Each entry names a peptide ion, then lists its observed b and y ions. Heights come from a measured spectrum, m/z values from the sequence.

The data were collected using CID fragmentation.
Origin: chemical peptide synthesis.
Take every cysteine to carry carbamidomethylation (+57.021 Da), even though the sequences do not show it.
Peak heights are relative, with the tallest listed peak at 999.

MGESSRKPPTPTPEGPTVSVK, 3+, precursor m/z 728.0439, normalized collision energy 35
246.181 46 y2
318.112 46 b3
333.213 103 y3
388.690 23 b7++
405.144 23 b4
432.282 34 y4
437.216 69 b8++
457.253 287 y9++
485.742 34 b9++
492.176 23 b5
507.777 34 y10++
533.329 23 y5
536.266 356 b10++
556.303 161 y11++
584.793 69 b11++
606.827 23 y12++
630.382 69 y6
635.316 517 b12++
648.277 138 b6
655.354 92 y13++
683.843 23 b13++
687.404 333 y7
703.880 344 y14++
748.364 195 b14++
767.927 115 y15++
776.372 528 b7
816.446 80 y8
825.401 34 b16++
845.978 69 y16++
873.425 23 b8
875.925 264 b17++
889.494 80 y17++
913.499 999 y9
925.459 333 b18++
933.010 184 y18++
968.975 368 b19++
970.477 138 b9
997.531 80 y19++
1014.547 103 y10
1018.510 482 b20++
1026.042 92 y20++
1071.525 172 b10
1111.599 448 y11
1212.647 57 y12
1269.626 46 b12
1309.700 46 y13

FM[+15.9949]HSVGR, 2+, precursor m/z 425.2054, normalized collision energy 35
175.119 40 y1
232.140 81 y2
278.154 596 y5++
295.111 242 b2
331.209 111 y3
338.150 20 b6++
351.671 182 y6++
418.241 282 y4
432.170 40 b3
519.202 71 b4
555.300 999 y5
618.270 20 b5
675.292 20 b6
702.335 20 y6

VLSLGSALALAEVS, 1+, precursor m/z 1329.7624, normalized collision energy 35
741.451 20 b8
812.488 90 b9
925.572 180 b10
996.609 150 b11
1117.610 20 y12
1125.651 350 b12
1224.720 999 b13

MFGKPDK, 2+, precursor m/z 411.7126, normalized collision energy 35
147.113 70 y1
244.147 10 y4++
262.140 20 y2
279.116 230 b2
336.138 40 b3
338.660 30 b6++
346.192 200 y6++
359.193 150 y3
464.233 50 b4
487.287 50 y4
544.309 999 y5
676.312 170 b6
691.377 470 y6

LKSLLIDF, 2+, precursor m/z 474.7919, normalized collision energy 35
166.086 370 y1
242.186 150 b2
281.113 849 y2
329.218 20 b3
334.739 30 b6++
392.252 130 b7++
394.197 240 y3
418.250 50 y7++
442.302 210 b4
507.281 170 y4
555.386 390 b5
620.365 50 y5
668.471 999 b6
707.397 250 y6
783.497 539 b7
835.492 30 y7

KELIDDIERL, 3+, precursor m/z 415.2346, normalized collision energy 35
132.102 116 y1
186.118 130 b3++
209.126 72 y3++
242.660 72 b4++
258.145 14 b2
265.668 333 y4++
288.203 565 y2
300.174 159 b5++
323.182 261 y5++
357.687 232 b6++
371.229 159 b3
380.695 232 y6++
417.246 101 y3
437.237 29 y7++
478.750 116 b8++
484.313 232 b4
530.330 203 y4
556.801 101 b9++
599.340 232 b5
645.357 507 y5
714.367 999 b6
760.384 14 y6
827.451 29 b7

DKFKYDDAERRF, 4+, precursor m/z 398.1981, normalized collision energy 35
166.086 51 y1
226.794 31 y5+++
239.648 194 y3++
244.129 31 b2
260.150 10 b4++
266.466 71 b6+++
304.169 10 y4++
322.187 10 y2
328.487 51 b8+++
339.688 571 y5++
341.682 51 b5++
357.833 214 y8+++
391.198 41 b3
400.532 20 y9+++
449.554 999 y10+++
454.715 520 y7++
456.709 92 b7++
475.569 61 b11+++
492.227 112 b8++
519.293 61 b4
536.246 622 y8++
556.748 20 b9++
600.294 51 y9++

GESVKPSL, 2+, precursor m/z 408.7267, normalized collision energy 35
187.071 413 b2
274.103 103 b3
316.187 172 y3
343.179 69 b7++
373.172 103 b4
380.216 34 y7++
444.282 241 y4
501.267 69 b5
543.350 172 y5
630.382 999 y6
685.352 69 b7

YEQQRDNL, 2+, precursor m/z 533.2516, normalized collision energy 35
246.145 40 y2
293.113 500 b2
361.172 90 y3
387.199 300 y6++
421.172 170 b3
451.720 130 y7++
467.704 909 b7++
517.273 240 y4
549.230 80 b4
645.331 290 y5
705.331 130 b5
773.390 999 y6
820.358 200 b6
902.433 60 y7
934.401 50 b7

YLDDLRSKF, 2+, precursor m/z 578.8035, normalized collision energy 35
166.086 10 y1
277.155 310 b2
294.181 20 y2
325.703 50 y5++
381.213 40 y3
383.216 60 y6++
392.182 130 b3
432.217 20 b7++
440.730 270 y7++
496.264 400 b8++
497.272 300 y8++
507.209 180 b4
537.314 130 y4
620.293 20 b5
650.398 430 y5
765.425 270 y6
776.394 120 b6
863.426 110 b7
880.452 999 y7
991.521 90 b8
993.536 80 y8

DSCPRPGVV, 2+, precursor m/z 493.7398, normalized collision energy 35
203.066 30 b2
217.155 30 y2
274.176 10 y3
312.695 20 y6++
357.155 30 b6++
363.097 270 b3
371.229 270 y4
385.666 40 b7++
392.710 639 y7++
435.200 729 b8++
436.226 250 y8++
460.150 70 b4
527.330 30 y5
616.251 310 b5
624.383 999 y6
770.325 20 b7
784.413 70 y7
869.393 160 b8

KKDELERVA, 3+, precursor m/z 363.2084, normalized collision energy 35
129.102 76 b2++
173.116 25 y3++
189.123 25 y2
237.637 25 y4++
251.137 63 b4++
294.179 215 y5++
307.679 89 b5++
345.224 367 y3
372.224 38 b3
416.214 51 y7++
450.251 63 b7++
474.267 999 y4
480.261 392 y8++
499.785 51 b8++
501.267 51 b4
587.351 101 y5
614.351 25 b5